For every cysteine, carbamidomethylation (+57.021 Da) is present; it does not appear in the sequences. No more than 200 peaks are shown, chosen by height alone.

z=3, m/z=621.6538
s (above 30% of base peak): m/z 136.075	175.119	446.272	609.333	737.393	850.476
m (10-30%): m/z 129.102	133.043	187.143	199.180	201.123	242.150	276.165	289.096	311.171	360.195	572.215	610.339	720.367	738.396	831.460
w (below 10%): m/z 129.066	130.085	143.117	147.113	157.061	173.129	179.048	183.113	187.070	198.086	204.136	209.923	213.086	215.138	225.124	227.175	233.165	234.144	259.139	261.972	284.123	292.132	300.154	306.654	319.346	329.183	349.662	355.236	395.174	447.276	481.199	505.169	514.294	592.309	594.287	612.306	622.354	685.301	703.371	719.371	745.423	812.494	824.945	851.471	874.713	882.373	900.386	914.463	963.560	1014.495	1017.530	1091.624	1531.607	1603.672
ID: LSQPDACQLLQYGLTR
How sure: 99%
Other possibilities: none
Modifications: only the fixed ones
Elemental formula: C80H131N23O26S
Theoretical neutral mass: 1861.9356 Da
Precursor error: +2.1 ppm
Matched intensity: 77%
Bonds covered: 11 of 15
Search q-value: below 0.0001
Measured neutral mass: 1861.940 Da
Identified fragments: immonium C(cam) 133.043 | immonium Y 136.075 | a2 173.129 | y1 175.119 | b2-H2O 183.113 | internal DA 187.070 | internal LT-CO 187.143 | internal LL-CO 199.180 | b2 201.123 | internal PD 213.086 | internal LT 215.138 | internal LL 227.175 | internal QL 242.150 | y2-NH3 259.139 | y2 276.165 | internal PDA 284.123 | internal CQ 289.096 | b3-H2O 311.171 | b3 329.183 | internal QLL 355.236 | y6-H2O(2+) 360.195 | y4 446.272 | y4 13C 447.276 | internal PDACQ 572.215 | y5-NH3 592.309 | b6-H2O 594.287 | y5 609.333 | y5 13C 610.339 | b6 612.306 | internal PDACQL 685.301 | y6-NH3 720.367 | y6 737.393 | y6 13C 738.396 | y7 850.476 | b8-H2O 882.373 | b8 900.386 | y8 963.560 | y9 1091.624

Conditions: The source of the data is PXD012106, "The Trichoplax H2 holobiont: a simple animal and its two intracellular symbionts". Organism(s): Trichoplax sp. H2. Digested with trypsin. Spectra were acquired by HCD fragmentation; the instrument was Q Exactive.